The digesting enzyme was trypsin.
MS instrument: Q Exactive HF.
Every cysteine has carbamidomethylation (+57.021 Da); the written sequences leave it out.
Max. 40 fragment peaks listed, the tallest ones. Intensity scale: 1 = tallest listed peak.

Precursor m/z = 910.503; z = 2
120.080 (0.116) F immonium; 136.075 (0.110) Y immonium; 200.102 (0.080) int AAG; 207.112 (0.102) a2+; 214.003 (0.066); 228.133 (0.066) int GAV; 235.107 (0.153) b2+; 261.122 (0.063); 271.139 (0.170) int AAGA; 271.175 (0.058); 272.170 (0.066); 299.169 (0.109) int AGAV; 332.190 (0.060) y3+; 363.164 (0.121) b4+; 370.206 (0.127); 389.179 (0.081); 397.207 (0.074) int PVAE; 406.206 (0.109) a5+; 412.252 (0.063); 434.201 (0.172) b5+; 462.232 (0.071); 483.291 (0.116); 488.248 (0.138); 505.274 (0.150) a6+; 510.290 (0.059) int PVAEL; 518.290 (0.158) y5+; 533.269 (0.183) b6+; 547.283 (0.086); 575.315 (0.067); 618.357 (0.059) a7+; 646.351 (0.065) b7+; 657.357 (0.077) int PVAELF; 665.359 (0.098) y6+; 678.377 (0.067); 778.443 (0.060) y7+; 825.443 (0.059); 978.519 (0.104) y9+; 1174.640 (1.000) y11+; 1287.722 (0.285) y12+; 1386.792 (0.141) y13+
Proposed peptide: YAAGAVLPVAELFSVGQK (99%)
Modifications: none
Calculated monoisotopic mass: 1818.9880 Da
Cleavages seen: 10 of 17
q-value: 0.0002
Stretches of unproven order: Y1-A2, A3-G4, P8-V9, A10-E11, S14-V15, G16-K18